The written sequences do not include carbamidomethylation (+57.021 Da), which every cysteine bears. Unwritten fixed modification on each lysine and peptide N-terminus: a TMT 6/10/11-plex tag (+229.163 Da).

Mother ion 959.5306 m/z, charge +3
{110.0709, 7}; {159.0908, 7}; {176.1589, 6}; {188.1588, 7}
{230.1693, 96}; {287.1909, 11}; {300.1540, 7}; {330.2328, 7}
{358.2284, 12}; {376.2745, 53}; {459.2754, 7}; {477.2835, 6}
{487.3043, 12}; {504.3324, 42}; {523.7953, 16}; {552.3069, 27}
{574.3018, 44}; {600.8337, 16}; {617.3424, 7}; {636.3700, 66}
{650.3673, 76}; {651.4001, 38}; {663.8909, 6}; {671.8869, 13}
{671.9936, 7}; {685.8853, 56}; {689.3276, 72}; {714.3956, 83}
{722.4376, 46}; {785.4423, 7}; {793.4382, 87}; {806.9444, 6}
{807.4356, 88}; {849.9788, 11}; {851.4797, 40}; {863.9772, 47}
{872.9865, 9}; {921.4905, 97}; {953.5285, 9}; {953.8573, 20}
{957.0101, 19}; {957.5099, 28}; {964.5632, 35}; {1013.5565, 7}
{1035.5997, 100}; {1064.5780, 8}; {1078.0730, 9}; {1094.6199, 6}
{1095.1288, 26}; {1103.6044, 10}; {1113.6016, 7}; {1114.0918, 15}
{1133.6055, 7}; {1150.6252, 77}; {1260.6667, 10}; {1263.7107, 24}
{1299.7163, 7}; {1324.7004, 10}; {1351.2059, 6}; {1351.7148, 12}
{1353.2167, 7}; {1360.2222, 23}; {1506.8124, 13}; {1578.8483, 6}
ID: GATDDKGPVAGWLN(deam)ALEAFQK
Confidence: 99%
Alternatives: none in contention
Mods: deamidation on N14
Formula: C122[13C]12H209N28[15N]3O38
Monoisotopic mass: 2875.5688 Da
Precursor error: +0.4 ppm
Share of listed intensity explained: 79%
Protein: Cytosolic non-specific dipeptidase (CNDP2, A0ABI7X4T6)
Neutral mass: 2875.570 Da
Order not fixed by the main ion series: none
Interpreted peaks:
{110.0709, 7} (?); {159.0908, 7} (imm(W)); {176.1589, 6} (?); {188.1588, 7} (?)
{230.1693, 96} (intact tag); {287.1909, 11} (b1); {300.1540, 7} (int. LN(deam)A); {330.2328, 7} (a2)
{358.2284, 12} (b2); {376.2745, 53} (y1); {459.2754, 7} (b3); {477.2835, 6} (?)
{487.3043, 12} (y2-NH3); {504.3324, 42} (y2); {523.7953, 16} (b6++); {552.3069, 27} (b7++)
{574.3018, 44} (b4); {600.8337, 16} (b8++); {617.3424, 7} (?); {636.3700, 66} (?)
{650.3673, 76} (b9++); {651.4001, 38} (y3); {663.8909, 6} (?); {671.8869, 13} (?)
{671.9936, 7} (?); {685.8853, 56} (b10++); {689.3276, 72} (b5); {714.3956, 83} (b11++)
{722.4376, 46} (y4); {785.4423, 7} (?); {793.4382, 87} (?); {806.9444, 6} (?)
{807.4356, 88} (b12++); {849.9788, 11} (?); {851.4797, 40} (y5); {863.9772, 47} (b13++)
{872.9865, 9} (?); {921.4905, 97} (b14++); {953.5285, 9} (precursor-H2O+++); {953.8573, 20} (precursor-NH3+++)
{957.0101, 19} (b15++); {957.5099, 28} (b15++ M+1); {964.5632, 35} (y6); {1013.5565, 7} (b16++)
{1035.5997, 100} (y7); {1064.5780, 8} (?); {1078.0730, 9} (b17++); {1094.6199, 6} (y16++)
{1095.1288, 26} (?); {1103.6044, 10} (b7); {1113.6016, 7} (?); {1114.0918, 15} (?)
{1133.6055, 7} (y8-NH3); {1150.6252, 77} (y8); {1260.6667, 10} (?); {1263.7107, 24} (y9)
{1299.7163, 7} (b9); {1324.7004, 10} (?); {1351.2059, 6} (?); {1351.7148, 12} (?)
{1353.2167, 7} (?); {1360.2222, 23} (?); {1506.8124, 13} (y11); {1578.8483, 6} (?)

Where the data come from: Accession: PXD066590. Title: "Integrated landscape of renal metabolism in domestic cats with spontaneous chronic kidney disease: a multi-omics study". Organism: Felis catus. Sample details: material: kidney cortex. The digest was prepared with trypsin. Acquisition was done on Orbitrap Fusion Lumos.